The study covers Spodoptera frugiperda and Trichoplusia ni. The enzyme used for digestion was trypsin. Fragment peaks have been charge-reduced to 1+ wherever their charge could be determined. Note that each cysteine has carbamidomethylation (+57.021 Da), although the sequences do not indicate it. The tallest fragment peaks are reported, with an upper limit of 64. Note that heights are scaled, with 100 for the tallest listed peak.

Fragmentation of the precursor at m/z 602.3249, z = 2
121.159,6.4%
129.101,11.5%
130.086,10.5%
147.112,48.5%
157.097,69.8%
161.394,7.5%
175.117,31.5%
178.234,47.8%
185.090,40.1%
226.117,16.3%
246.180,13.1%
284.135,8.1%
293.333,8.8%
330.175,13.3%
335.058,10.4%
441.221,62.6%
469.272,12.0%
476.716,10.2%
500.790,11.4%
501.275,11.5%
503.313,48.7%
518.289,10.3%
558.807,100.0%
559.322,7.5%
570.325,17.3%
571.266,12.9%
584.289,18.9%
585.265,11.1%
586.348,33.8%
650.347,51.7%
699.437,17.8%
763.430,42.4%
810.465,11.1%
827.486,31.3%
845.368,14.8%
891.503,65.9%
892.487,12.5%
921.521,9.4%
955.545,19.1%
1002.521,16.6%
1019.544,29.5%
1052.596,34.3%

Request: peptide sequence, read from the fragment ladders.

Precursor neutral mass is 1202.635 Da (m/z 602.3249, charge state 2+).

y-ion ladder, read starting at the C-terminus, from H2O plus a proton (19.018):
y1 147.112: +128.094 = K
y2 246.180: +99.068 = V
y 503.313: +257.133 = a gap that may be A + W, or E + K, or R + T (this step gives no order)
y 650.347: +147.034 = M(+15.99)
y 763.430: +113.083 = L/I
y 1019.544: +256.114 = maybe Q + Q
Last y -> MH+ (whole peptide): 184.10 = a gap that may be P + S (this step gives no order)

b ladder from the N-terminus, baseline proton = 1.007:
b2 185.090: +184.083 = a gap that may be P + S (this step gives no order)
b 845.368: +660.278 = unidentified residues
From the final b ion to the full peptide (MH+, water subtracted): 340.26 = unidentified residues

The complement of y 503.313 lies 144.03 from b 845.368: unidentified residues
The complement of y 246.180 lies 113.10 from b 845.368: L/I

Together the steps give [gap 184.083][gap 256.114]LM[+15.9949][gap 144.03]LVK, with each open stretch written as its mass. I and L are not distinguished.

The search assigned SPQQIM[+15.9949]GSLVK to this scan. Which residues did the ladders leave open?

SP weighs 184.085, for the gap of 184.083.
QQ weighs 256.117, for the gap of 256.114.
GS weighs 144.053, for the gap of 144.03.
The peptide's calculated mass is 1202.633 Da.

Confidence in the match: almost certain, 99%
Annotated peaks:
| m/z | ion |
|---|---|
| 129.101 | y1-H2O |
| 130.086 | y1-NH3 |
| 147.112 | y1 |
| 157.097 | a2 |
| 185.090 | b2 |
| 226.117 | int(PQ) |
| 246.180 | y2 |
| 501.275 | y9-H2O^2 |
| 503.313 | y5 |
| 558.807 | y10^2 |
| 586.348 | y6-CH4SO |
| 650.347 | y6 |
| 699.437 | y7-CH4SO |
| 763.430 | y7 |
| 827.486 | y8-CH4SO |
| 845.368 | b8 |
| 955.545 | y9-CH4SO |
| 1002.521 | y9-NH3 |
| 1019.544 | y9 |
| 1052.596 | y10-CH4SO |